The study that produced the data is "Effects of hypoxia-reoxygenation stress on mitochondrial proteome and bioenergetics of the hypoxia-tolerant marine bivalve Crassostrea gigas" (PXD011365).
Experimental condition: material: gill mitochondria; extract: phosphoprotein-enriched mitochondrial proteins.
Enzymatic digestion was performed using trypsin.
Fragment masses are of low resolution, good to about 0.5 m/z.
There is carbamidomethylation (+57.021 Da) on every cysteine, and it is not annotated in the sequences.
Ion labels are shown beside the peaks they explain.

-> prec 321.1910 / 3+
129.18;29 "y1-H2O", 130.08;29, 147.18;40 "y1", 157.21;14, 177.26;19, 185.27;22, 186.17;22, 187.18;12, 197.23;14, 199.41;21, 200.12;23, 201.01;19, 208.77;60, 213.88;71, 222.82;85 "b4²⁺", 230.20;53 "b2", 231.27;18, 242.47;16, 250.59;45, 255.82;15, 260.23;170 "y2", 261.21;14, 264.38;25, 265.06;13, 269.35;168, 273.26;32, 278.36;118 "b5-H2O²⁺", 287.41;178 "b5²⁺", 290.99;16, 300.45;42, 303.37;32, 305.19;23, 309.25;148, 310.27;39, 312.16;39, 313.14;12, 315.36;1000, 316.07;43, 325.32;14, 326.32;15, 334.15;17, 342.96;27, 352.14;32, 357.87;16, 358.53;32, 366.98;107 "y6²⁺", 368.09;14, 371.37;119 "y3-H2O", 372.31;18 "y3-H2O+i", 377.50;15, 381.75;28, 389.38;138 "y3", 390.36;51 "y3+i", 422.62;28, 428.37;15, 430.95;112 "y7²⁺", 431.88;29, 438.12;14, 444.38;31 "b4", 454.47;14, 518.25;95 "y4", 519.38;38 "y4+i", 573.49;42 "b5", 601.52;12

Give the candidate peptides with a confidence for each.
1) TKITEELK, 0.99

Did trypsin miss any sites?
The sequence shows 1: after K2.

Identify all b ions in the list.
b2, b4 and b5.

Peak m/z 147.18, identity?
m/z 147.18 is labelled y1, which refers to the last residue (K), charge 1+.